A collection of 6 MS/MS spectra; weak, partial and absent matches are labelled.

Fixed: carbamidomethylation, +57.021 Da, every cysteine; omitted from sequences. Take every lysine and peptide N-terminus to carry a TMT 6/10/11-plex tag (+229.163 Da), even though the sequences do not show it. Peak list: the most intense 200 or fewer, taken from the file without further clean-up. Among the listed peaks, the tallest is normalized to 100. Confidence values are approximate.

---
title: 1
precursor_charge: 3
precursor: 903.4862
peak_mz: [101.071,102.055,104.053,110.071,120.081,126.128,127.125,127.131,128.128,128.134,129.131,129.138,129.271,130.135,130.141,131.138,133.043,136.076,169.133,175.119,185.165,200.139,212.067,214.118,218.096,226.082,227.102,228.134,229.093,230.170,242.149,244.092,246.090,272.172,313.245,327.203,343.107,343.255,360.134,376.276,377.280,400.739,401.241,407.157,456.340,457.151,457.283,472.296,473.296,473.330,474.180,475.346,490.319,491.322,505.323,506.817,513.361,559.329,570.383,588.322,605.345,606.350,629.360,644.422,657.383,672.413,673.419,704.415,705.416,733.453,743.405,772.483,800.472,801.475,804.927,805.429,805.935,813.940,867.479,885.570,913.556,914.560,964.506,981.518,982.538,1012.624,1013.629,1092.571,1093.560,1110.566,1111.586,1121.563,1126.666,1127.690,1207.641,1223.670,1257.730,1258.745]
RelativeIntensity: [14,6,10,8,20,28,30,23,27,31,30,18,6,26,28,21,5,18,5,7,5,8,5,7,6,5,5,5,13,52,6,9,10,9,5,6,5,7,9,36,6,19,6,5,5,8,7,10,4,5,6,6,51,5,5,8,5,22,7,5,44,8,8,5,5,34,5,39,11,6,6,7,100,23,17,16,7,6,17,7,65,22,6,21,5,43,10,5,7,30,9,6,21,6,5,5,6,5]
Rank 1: LESLQLVNMNNIENYVDNK 99%
Modifications: only the fixed ones | Molecular formula: C112[13C]8H196N28[15N]2O38S | Mass error: +4.1 ppm | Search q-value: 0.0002
Peak annotations: y1 at 376.276, y2 at 490.319, y3 at 605.345, y4 at 704.415, y5 at 867.479, y6 at 981.518, y7 at 1110.566, b1 at 343.255, b2 at 472.296, b3 at 559.329, b4 at 672.413, b5 at 800.472, b6 at 913.556, b7 at 1012.624, b8 at 1126.666, y3-NH3 at 588.322, a4 at 644.422, int NI-CO at 200.139, int VN at 214.118, int NM-CO at 218.096, int EN-H2O at 226.082, int NI at 228.134, int NN at 229.093, int LQ at 242.149, int EN at 244.092, int NM at 246.090, int LVN at 327.203, int NMN at 360.134, int ENY at 407.157, int NMNN at 474.180, Imm-Q at 101.071, Imm-E at 102.055, Imm-M at 104.053, Imm-Y at 136.076, intact tag at 230.170, tag reporter at 126.128, tag reporter at 127.125, tag reporter at 127.131, tag reporter at 128.128, tag reporter at 128.134, tag reporter at 129.131, tag reporter at 129.138, tag reporter at 130.135, tag reporter at 130.141, tag reporter at 131.138, y1 isotope at 377.280, b2 isotope at 473.296, y2 isotope at 491.322, y3 isotope at 606.350, b4 isotope at 673.419, y4 isotope at 705.416, b5 isotope at 801.475, b6 isotope at 914.560, b7 isotope at 1013.629

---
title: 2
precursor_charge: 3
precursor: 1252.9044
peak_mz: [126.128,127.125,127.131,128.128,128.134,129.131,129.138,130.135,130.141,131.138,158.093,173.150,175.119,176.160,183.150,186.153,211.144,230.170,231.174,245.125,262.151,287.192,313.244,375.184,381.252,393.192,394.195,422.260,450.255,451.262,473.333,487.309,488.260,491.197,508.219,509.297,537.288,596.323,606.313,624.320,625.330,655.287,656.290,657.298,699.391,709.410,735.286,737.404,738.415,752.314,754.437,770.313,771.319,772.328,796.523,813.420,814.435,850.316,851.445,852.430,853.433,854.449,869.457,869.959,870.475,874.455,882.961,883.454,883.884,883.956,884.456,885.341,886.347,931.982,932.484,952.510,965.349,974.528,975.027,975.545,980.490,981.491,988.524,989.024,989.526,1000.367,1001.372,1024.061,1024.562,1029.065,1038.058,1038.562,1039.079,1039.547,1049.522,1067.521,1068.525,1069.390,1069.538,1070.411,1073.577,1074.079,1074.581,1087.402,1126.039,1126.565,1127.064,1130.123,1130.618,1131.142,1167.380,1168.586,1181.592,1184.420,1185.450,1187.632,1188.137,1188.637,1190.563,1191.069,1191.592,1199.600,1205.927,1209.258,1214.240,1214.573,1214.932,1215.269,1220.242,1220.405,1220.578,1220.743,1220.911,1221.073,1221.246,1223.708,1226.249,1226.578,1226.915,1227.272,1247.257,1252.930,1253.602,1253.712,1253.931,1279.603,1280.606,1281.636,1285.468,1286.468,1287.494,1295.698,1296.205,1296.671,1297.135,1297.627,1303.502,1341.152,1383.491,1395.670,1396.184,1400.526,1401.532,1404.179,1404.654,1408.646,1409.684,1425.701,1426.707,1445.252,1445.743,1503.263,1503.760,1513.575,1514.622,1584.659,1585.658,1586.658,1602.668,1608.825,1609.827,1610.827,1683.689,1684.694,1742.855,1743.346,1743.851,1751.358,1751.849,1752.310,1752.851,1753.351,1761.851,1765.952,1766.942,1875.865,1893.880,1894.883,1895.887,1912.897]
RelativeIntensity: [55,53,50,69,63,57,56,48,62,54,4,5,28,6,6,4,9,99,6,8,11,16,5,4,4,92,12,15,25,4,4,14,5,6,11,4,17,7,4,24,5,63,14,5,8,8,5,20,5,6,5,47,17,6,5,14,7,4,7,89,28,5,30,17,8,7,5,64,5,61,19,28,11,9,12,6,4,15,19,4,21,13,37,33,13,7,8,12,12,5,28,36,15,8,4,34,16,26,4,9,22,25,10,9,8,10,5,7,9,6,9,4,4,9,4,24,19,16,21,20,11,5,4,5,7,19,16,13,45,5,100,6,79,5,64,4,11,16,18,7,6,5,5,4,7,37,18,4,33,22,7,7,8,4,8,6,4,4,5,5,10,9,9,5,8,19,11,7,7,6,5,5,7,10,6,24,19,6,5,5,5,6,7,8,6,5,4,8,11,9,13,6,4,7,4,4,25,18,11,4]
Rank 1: GYSSLDQSPDEKPLVALDTDS[Phospho]DDDFDMSR 95%
Modifications: phosphorylation on S21 | Molecular formula: C150[13C]8H245N36[15N]2O63PS | Mass error: +2.9 ppm | Protein: Family with sequence similarity 219, member A (Fam219a, D4AAI7)
Peak annotations: y1 at 175.119, y2 at 262.151, y3 at 393.192, y4 at 508.219, y5 at 655.287, y6 at 770.313, y7 at 885.341, y8 at 1000.367, b1 at 287.192, b2 at 450.255, b3 at 537.288, b4 at 624.320, b5 at 737.404, b6 at 852.430, b7 at 980.490, b8 at 1067.521, b10 at 1279.603, b11 at 1408.646, b12 2+ at 883.454, b13 2+ at 931.982, b14 2+ at 988.524, b15 2+ at 1038.058, b16 2+ at 1073.577, b17 2+ at 1130.123, b18 2+ at 1187.632, y1-NH3 at 158.093, y2-NH3 at 245.125, y3-H2O at 375.184, y4-NH3 at 491.197, y9-H3PO4 at 1069.390, y10-H3PO4 at 1184.420, y11-H3PO4 at 1285.468, y13-H3PO4 at 1513.575, y15-H3PO4 at 1683.689, y18-H3PO4 2+ at 1126.039, y19-H3PO4 2+ at 1190.563, b4-H2O at 606.313, b12-H2O 2+ at 874.455, a2 at 422.260, a3 at 509.297, a4 at 596.323, a5 at 709.410, prec-H3PO4 3+ at 1220.242, int PL-CO at 183.150, int PL at 211.144, int PLVA at 381.252, int EK at 487.309, int PDEK at 699.391, intact tag at 230.170, tag reporter at 126.128, tag reporter at 127.125, tag reporter at 127.131, tag reporter at 128.128, tag reporter at 128.134, tag reporter at 129.131, tag reporter at 129.138, tag reporter at 130.135, tag reporter at 130.141, tag reporter at 131.138, intact tag isotope at 231.174, y3 isotope at 394.195, b2 isotope at 451.262, y5 isotope at 656.290, y5 2nd isotope at 657.298, y6 isotope at 771.319, y6 2nd isotope at 772.328, b6 isotope at 853.433, b12 2+ isotope at 883.956, b12 2+ 2nd isotope at 884.456, y7 isotope at 886.347, b13 2+ isotope at 932.484, b7 isotope at 981.491, b14 2+ isotope at 989.024, b14 2+ 2nd isotope at 989.526, y8 isotope at 1001.372, b15 2+ isotope at 1038.562, b8 isotope at 1068.525, b8 2nd isotope at 1069.538, b16 2+ isotope at 1074.079, b16 2+ 2nd isotope at 1074.581, b17 2+ isotope at 1130.618, b18 2+ isotope at 1188.137, b18 2+ 2nd isotope at 1188.637, y19-H3PO4 2+ isotope at 1191.069, prec-H3PO4 3+ isotope at 1220.578, prec-H3PO4 3+ 2nd isotope at 1220.911, prec-H3PO4 3+ 3rd isotope at 1221.246, b10 isotope at 1280.606, y11-H3PO4 isotope at 1286.468, y15-H3PO4 isotope at 1684.694

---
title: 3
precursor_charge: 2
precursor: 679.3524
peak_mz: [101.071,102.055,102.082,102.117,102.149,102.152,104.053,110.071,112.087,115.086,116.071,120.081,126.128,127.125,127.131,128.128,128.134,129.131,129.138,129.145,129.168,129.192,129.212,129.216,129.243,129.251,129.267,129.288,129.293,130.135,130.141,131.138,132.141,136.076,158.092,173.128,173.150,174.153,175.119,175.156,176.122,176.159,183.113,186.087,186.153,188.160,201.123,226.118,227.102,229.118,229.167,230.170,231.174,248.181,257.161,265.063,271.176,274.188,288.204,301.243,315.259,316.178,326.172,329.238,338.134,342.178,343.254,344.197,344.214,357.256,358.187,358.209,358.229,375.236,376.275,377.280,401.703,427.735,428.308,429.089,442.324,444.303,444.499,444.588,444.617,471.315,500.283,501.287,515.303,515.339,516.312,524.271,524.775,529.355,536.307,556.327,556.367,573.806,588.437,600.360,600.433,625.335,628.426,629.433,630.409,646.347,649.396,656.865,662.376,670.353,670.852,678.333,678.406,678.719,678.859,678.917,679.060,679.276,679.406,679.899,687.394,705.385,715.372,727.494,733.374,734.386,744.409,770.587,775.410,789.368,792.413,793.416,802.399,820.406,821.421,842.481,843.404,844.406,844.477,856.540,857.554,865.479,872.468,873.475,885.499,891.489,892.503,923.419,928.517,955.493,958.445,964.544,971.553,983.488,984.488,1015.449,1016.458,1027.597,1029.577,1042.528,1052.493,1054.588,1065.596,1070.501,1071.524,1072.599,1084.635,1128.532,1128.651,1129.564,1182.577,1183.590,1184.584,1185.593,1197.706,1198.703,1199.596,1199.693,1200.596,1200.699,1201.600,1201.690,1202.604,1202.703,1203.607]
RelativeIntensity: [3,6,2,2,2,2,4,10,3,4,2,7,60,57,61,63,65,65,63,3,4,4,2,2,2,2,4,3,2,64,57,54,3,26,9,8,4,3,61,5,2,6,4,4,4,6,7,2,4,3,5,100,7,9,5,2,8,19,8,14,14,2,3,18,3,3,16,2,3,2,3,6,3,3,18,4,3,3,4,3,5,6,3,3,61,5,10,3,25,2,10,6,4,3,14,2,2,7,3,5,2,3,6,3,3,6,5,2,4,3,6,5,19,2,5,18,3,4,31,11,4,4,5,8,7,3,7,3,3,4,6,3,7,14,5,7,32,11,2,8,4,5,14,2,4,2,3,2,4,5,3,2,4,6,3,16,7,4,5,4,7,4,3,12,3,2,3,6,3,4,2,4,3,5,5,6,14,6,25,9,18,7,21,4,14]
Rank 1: LGDMSSYSIR 99%
Modifications: only the fixed ones | Molecular formula: C55[13C]4H97N14[15N]O19S | Mass error: -0.6 ppm | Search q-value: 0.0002 | Protein: Tumor protein D54 (Tpd52l2, Q6PCT3)
Peak annotations: y1 at 175.119, y2 at 288.204, y3 at 375.236, y5 at 625.335, y7 at 843.404, y9 at 1015.449, b1 at 343.254, b3 at 515.303, b4 at 646.347, b5 at 733.374, b6 at 820.406, b8 at 1070.501, b9 at 1183.590, y1-NH3 at 158.092, y2-NH3 at 271.176, y3-NH3 at 358.209, b5-H2O at 715.372, b6-H2O at 802.399, b8-H2O at 1052.493, a1 at 315.259, a5 at 705.385, a6 at 792.413, prec-H2O 2+ at 670.353, int SSY at 338.134, Imm-M at 104.053, Imm-R-NH3 at 112.087, Imm-Y at 136.076, intact tag at 230.170, tag reporter at 126.128, tag reporter at 127.125, tag reporter at 127.131, tag reporter at 128.128, tag reporter at 128.134, tag reporter at 129.131, tag reporter at 129.138, tag reporter at 129.145, tag reporter at 130.135, tag reporter at 130.141, tag reporter at 131.138, tag reporter isotope at 132.141, y1 isotope at 176.122, intact tag isotope at 231.174, a6 isotope at 793.416, y7 isotope at 844.406, y9 isotope at 1016.458, b9 isotope at 1184.584

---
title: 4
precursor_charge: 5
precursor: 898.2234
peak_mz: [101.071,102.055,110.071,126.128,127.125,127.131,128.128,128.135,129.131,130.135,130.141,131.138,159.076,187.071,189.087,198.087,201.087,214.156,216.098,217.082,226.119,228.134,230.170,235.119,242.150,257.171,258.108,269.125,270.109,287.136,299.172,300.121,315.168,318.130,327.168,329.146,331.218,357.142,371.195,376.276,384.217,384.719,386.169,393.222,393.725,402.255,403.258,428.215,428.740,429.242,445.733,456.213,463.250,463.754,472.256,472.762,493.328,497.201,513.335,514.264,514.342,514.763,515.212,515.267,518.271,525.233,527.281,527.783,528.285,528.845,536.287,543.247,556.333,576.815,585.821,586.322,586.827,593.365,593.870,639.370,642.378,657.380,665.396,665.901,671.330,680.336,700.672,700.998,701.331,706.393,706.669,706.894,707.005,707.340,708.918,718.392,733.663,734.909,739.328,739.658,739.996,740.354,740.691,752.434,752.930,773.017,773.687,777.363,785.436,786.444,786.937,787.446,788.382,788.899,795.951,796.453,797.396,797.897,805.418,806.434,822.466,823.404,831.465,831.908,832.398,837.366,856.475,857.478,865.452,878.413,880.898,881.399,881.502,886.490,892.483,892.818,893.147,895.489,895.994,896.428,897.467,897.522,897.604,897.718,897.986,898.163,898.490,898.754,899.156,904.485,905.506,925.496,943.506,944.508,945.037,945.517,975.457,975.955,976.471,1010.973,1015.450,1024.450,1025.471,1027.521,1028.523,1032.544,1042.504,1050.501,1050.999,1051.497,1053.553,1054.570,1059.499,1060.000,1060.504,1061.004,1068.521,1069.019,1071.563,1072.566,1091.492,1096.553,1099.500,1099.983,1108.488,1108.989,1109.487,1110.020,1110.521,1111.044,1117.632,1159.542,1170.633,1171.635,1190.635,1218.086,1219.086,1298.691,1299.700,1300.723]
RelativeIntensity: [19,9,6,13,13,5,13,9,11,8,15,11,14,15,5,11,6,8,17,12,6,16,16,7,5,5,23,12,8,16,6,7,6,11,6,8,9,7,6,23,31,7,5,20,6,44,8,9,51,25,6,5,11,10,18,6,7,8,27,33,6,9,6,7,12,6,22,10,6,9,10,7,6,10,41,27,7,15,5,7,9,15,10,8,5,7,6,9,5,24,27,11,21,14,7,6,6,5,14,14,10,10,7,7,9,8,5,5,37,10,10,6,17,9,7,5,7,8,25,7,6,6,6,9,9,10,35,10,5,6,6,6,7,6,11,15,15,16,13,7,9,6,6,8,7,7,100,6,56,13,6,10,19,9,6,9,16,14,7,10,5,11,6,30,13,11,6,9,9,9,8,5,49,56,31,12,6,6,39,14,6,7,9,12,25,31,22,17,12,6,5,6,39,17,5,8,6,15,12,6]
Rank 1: TAPGTQASQVQLGEAAGSASETPAGTESPHSSAS[Phospho]PCQEHK 65%; alternatively TAPGTQASQVQLGEAAGSASETPAGTESPHS[Phospho]SASPCQEHK 10%; alternatively TAPGTQASQVQLGEAAGSASETPAGTESPHSS[Phospho]ASPCQEHK 10%; alternatively TAPGTQASQVQLGEAAGSASETPAGTES[Phospho]PHSSASPCQEHK 10%
The peaks do not settle the modification site.
Peak annotations for the leading candidate: y1 at 376.276, y2 at 513.335, y2 2+ at 257.171, y3 at 642.378, y6 at 1027.521, y6 2+ at 514.264, y12 2+ at 837.366, y16 2+ at 1024.450, y18 2+ at 1108.488, y18 3+ at 739.328, y19 3+ at 773.017, b1 at 331.218, b2 at 402.255, b4 at 556.333, b5 at 657.380, b6 at 785.436, b7 at 856.475, b8 at 943.506, b9 at 1071.563, b10 at 1170.633, b11 at 1298.691, y4-H2O at 752.434, y10-H3PO4 2+ at 671.330, y12-H3PO4 2+ at 788.382, y16-H3PO4 2+ at 975.457, y17-H3PO4 2+ at 1010.973, y18-H3PO4 2+ at 1059.499, y18-NH3 2+ at 1099.983, y19-H3PO4 2+ at 1110.020, b5-H2O at 639.370, b8-H2O at 925.496, b9-H2O at 1053.553, int GT at 159.076, int GE at 187.071, int SE-CO at 189.087, int SQ-H2O at 198.087, int EA at 201.087, int QL-CO at 214.156, int SQ at 216.098, int SE at 217.082, int APG at 226.119, int QV at 228.134, int PH at 235.119, int QL at 242.150, int QE at 258.108, int GTQ-H2O at 269.125, int GTQ at 287.136, int QLG at 299.172, int SET-H2O at 300.121, int SQV at 315.168, int SET at 318.130, int APGT at 327.168, int GEAA at 329.146, int LGEA at 371.195, int QLGE at 428.215, int PAGTE at 456.213, Imm-Q at 101.071, Imm-E at 102.055, Imm-H at 110.071, intact tag at 230.170, tag reporter at 126.128, tag reporter at 127.125, tag reporter at 127.131, tag reporter at 128.128, tag reporter at 128.135, tag reporter at 129.131, tag reporter at 130.135, tag reporter at 130.141, tag reporter at 131.138, b2 isotope at 403.258, y2 isotope at 514.342, y6 2+ isotope at 514.763, y6 2+ 2nd isotope at 515.267, y18 3+ isotope at 739.658, y18 3+ 2nd isotope at 739.996, b6 isotope at 786.444, b6 2nd isotope at 787.446, b7 isotope at 857.478, b8 isotope at 944.508, b8 2nd isotope at 945.517, y16-H3PO4 2+ isotope at 975.955, y6 isotope at 1028.523, y18-H3PO4 2+ isotope at 1060.000, y18-H3PO4 2+ 2nd isotope at 1060.504, y18-H3PO4 2+ 3rd isotope at 1061.004, b9 isotope at 1072.566, y18 2+ isotope at 1108.989, y18 2+ 2nd isotope at 1109.487, y19-H3PO4 2+ isotope at 1110.521, b10 isotope at 1171.635, b11 isotope at 1299.700

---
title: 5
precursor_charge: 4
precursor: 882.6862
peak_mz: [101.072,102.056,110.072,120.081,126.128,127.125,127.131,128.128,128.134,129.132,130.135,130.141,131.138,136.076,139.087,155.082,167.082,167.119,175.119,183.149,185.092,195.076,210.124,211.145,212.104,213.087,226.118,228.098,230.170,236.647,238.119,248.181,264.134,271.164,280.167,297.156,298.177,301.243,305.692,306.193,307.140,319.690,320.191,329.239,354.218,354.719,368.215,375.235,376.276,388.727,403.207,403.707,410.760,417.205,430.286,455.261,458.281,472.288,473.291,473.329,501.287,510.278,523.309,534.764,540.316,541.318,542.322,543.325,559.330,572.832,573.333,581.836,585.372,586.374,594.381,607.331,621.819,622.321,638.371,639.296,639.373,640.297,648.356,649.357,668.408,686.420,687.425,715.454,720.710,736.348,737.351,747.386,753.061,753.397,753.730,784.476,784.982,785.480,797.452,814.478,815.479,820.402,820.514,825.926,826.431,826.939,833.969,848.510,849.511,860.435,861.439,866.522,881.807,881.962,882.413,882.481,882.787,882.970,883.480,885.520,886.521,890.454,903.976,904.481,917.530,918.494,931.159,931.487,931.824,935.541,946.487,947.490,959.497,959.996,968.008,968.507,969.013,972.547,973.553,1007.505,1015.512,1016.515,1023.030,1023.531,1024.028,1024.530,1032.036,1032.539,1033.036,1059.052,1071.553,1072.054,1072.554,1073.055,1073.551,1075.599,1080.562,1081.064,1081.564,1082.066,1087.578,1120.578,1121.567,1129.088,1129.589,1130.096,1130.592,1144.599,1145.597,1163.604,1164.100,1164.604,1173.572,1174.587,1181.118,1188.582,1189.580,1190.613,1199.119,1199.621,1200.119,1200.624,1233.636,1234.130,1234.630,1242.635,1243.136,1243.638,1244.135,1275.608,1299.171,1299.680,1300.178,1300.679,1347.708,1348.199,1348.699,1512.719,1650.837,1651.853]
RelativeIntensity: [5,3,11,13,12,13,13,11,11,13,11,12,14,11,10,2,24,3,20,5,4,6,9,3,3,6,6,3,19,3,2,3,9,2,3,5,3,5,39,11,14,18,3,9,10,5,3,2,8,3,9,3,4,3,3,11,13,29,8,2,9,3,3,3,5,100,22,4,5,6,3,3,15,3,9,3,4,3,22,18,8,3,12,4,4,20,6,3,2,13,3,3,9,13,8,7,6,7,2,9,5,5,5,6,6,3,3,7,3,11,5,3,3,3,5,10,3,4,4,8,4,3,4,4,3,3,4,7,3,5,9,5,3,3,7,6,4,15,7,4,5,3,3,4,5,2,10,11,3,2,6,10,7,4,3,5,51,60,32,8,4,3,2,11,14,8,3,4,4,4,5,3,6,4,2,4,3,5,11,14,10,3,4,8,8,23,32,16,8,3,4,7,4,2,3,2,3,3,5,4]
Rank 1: VET[Phospho]PPLSAS[Phospho]PPQQRPPGPGTGDSAQTLPSLR 99%
Modifications: phosphorylation on T3 and phosphorylation on S9 | Molecular formula: C143[13C]4H242N41[15N]O54P2 | Mass error: +2.7 ppm | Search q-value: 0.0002 | Protein: TSC22 domain family protein 4 (Tsc22d4, Q3B8N7)
Peak annotations: y1 at 175.119, y3 at 375.235, y4 at 472.288, y4 2+ at 236.647, y5 at 585.372, y6 at 686.420, y7 at 814.478, y8 at 885.520, y9 at 972.547, y10 at 1087.578, y11 at 1144.599, y17 at 1650.837, y17 2+ at 825.926, y18 2+ at 903.976, y19 2+ at 968.008, y20 2+ at 1032.036, y21 2+ at 1080.562, y21 3+ at 720.710, y22 2+ at 1129.088, y22 3+ at 753.061, b1 at 329.239, b2 at 458.281, b3 at 639.296, b4 at 736.348, b6 at 946.487, y4-NH3 at 455.261, y6-H2O at 668.408, y7-NH3 at 797.452, y19-NH3 2+ at 959.497, y20-H2O 2+ at 1023.030, y21-H2O 2+ at 1071.553, y21-NH3 2+ at 1072.054, y22-NH3 2+ at 1120.578, y23-H3PO4 2+ at 1163.604, y24-H3PO4 2+ at 1199.119, y25-H3PO4 2+ at 1242.635, y26-H3PO4 2+ at 1299.171, y27-H3PO4 2+ at 1347.708, b3-H3PO4 at 541.318, b4-H3PO4 at 638.371, b6-H3PO4 at 848.510, b7-H3PO4 at 935.541, b7-H2O at 1015.512, b9-H3PO4 at 1173.572, b14-H3PO4 2+ at 890.454, a1 at 301.243, a2 at 430.286, a6 at 918.494, int PG at 155.082, int PS-H2O at 167.082, int PL-CO at 183.149, int PS at 185.092, int PL at 211.145, int GPG at 212.104, int PQ at 226.118, int PLS-H2O at 280.167, int PLS at 298.177, int PQQR at 510.278, int PPQQR at 607.331, Imm-Q at 101.072, Imm-E at 102.056, intact tag at 230.170, tag reporter at 126.128, tag reporter at 127.125, tag reporter at 127.131, tag reporter at 128.128, tag reporter at 128.134, tag reporter at 129.132, tag reporter at 130.135, tag reporter at 130.141, tag reporter at 131.138, y4 isotope at 473.291, b3-H3PO4 isotope at 542.322, b3-H3PO4 2nd isotope at 543.325, y5 isotope at 586.374, b4-H3PO4 isotope at 639.373, b3 isotope at 640.297, y6 isotope at 687.425, b4 isotope at 737.351, y22 3+ isotope at 753.397, y22 3+ 2nd isotope at 753.730, y7 isotope at 815.479, y17 2+ isotope at 826.431, y17 2+ 2nd isotope at 826.939, b6-H3PO4 isotope at 849.511, y8 isotope at 886.521, y18 2+ isotope at 904.481, b6 isotope at 947.490, y19-NH3 2+ isotope at 959.996, y19 2+ isotope at 968.507, y19 2+ 2nd isotope at 969.013, y9 isotope at 973.553, b7-H2O isotope at 1016.515, y20-H2O 2+ isotope at 1023.531, y20-H2O 2+ 2nd isotope at 1024.028, y20-H2O 2+ 3rd isotope at 1024.530, y20 2+ isotope at 1032.539, y20 2+ 2nd isotope at 1033.036, y21-NH3 2+ isotope at 1072.554, y21-NH3 2+ 2nd isotope at 1073.055, y21-NH3 2+ 3rd isotope at 1073.551, y21 2+ isotope at 1081.064, y21 2+ 2nd isotope at 1081.564, y21 2+ 3rd isotope at 1082.066, y22 2+ isotope at 1129.589, y22 2+ 2nd isotope at 1130.096, y22 2+ 3rd isotope at 1130.592, y11 isotope at 1145.597, y23-H3PO4 2+ isotope at 1164.100, y23-H3PO4 2+ 2nd isotope at 1164.604, y24-H3PO4 2+ isotope at 1199.621, y24-H3PO4 2+ 2nd isotope at 1200.119, y24-H3PO4 2+ 3rd isotope at 1200.624, y25-H3PO4 2+ isotope at 1243.136, y25-H3PO4 2+ 2nd isotope at 1243.638, y25-H3PO4 2+ 3rd isotope at 1244.135, y26-H3PO4 2+ isotope at 1299.680, y26-H3PO4 2+ 2nd isotope at 1300.178, y26-H3PO4 2+ 3rd isotope at 1300.679, y27-H3PO4 2+ isotope at 1348.199, y27-H3PO4 2+ 2nd isotope at 1348.699, y17 isotope at 1651.853

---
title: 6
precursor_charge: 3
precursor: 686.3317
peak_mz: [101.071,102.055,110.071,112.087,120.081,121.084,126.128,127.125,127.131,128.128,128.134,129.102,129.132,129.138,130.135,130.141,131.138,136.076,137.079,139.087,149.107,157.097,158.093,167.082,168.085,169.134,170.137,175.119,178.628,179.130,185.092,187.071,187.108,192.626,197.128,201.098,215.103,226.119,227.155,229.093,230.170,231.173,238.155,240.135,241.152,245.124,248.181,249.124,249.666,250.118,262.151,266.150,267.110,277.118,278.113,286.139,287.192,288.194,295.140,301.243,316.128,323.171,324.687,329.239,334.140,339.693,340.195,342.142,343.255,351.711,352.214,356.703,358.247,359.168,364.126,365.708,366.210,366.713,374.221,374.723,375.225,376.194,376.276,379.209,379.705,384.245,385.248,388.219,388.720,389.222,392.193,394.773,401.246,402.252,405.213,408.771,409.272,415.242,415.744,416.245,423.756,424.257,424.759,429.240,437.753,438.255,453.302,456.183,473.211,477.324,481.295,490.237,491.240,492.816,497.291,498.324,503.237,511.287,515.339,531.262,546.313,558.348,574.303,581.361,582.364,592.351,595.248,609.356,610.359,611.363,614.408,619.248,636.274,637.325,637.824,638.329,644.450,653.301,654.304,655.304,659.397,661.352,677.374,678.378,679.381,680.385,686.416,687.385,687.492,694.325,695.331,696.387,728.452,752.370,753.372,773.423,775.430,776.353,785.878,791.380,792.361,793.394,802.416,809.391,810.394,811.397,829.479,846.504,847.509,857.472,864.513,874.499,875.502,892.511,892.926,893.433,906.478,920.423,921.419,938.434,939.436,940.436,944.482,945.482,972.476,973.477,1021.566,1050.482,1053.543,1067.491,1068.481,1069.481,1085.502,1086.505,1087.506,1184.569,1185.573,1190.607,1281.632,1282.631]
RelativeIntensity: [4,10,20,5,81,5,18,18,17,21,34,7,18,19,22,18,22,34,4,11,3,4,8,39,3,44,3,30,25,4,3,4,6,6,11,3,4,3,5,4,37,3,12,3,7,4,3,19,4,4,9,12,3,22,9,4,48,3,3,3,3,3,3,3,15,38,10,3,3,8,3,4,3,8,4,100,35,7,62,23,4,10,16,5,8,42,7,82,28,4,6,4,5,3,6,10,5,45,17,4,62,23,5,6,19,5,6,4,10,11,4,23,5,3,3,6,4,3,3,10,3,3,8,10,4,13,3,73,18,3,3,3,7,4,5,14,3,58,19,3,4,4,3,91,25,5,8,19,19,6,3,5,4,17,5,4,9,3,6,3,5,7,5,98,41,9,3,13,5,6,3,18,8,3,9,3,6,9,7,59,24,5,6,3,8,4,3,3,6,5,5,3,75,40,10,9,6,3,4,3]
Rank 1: GPPQS[Phospho]PVFEGVYNNSR 99%
Modifications: phosphorylation on S5 | Molecular formula: C85[13C]4H135N23[15N]O30P | Mass error: +5.6 ppm | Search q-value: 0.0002
Peak annotations: y1 at 175.119, y2 at 262.151, y3 at 376.194, y4 at 490.237, y5 at 653.301, y6 at 752.370, y7 at 809.391, y8 at 938.434, y9 at 1085.502, y10 at 1184.569, y11 at 1281.632, b1 at 287.192, b2 at 384.245, b3 at 481.295, b4 at 609.356, b5 at 776.353, b7 at 972.476, y1-NH3 at 158.093, y2-NH3 at 245.124, y3-NH3 at 359.168, y4-NH3 at 473.211, y5-NH3 at 636.274, y7-H2O at 791.380, y7-NH3 at 792.361, y8-H2O at 920.423, y9-H2O at 1067.491, y9-NH3 at 1068.481, b5-H3PO4 at 678.378, b6-H3PO4 at 775.430, b7-H3PO4 at 874.499, b8-H3PO4 at 1021.566, a3 at 453.302, a4 at 581.361, a7 at 944.482, int GV-CO at 129.102, int GV at 157.097, int PV-CO at 169.134, int EG at 187.071, int PV at 197.128, int NN-CO at 201.098, int PQ at 226.119, int NN at 229.093, int FE-CO at 249.124, int YN-CO at 250.118, int FE at 277.118, int YN at 278.113, int EGV at 286.139, int NNS at 316.128, int PPQ at 323.171, int FEG at 334.140, int S[Phospho]PV at 364.126, Imm-Q at 101.071, Imm-E at 102.055, Imm-R-NH3 at 112.087, Imm-F at 120.081, Imm-Y at 136.076, intact tag at 230.170, tag reporter at 126.128, tag reporter at 127.125, tag reporter at 127.131, tag reporter at 128.128, tag reporter at 128.134, tag reporter at 129.132, tag reporter at 129.138, tag reporter at 130.135, tag reporter at 130.141, tag reporter at 131.138, Imm-F isotope at 121.084, Imm-Y isotope at 137.079, int PV-CO isotope at 170.137, intact tag isotope at 231.173, b1 isotope at 288.194, b2 isotope at 385.248, y4 isotope at 491.240, a4 isotope at 582.364, b4 isotope at 610.359, b4 2nd isotope at 611.363, y5 isotope at 654.304, y5 2nd isotope at 655.304, b5-H3PO4 isotope at 679.381, b5-H3PO4 2nd isotope at 680.385, y6 isotope at 753.372, y7 isotope at 810.394, y7 2nd isotope at 811.397, b7-H3PO4 isotope at 875.502, y8-H2O isotope at 921.419, y8 isotope at 939.436, y8 2nd isotope at 940.436, a7 isotope at 945.482, b7 isotope at 973.477, y9-NH3 isotope at 1069.481, y9 isotope at 1086.505, y9 2nd isotope at 1087.506, y10 isotope at 1185.573, y11 isotope at 1282.631

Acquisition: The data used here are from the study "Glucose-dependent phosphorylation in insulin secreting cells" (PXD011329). Origin (species): Rattus norvegicus. Proteins were digested with trypsin. Which instrument? LTQ Orbitrap Elite.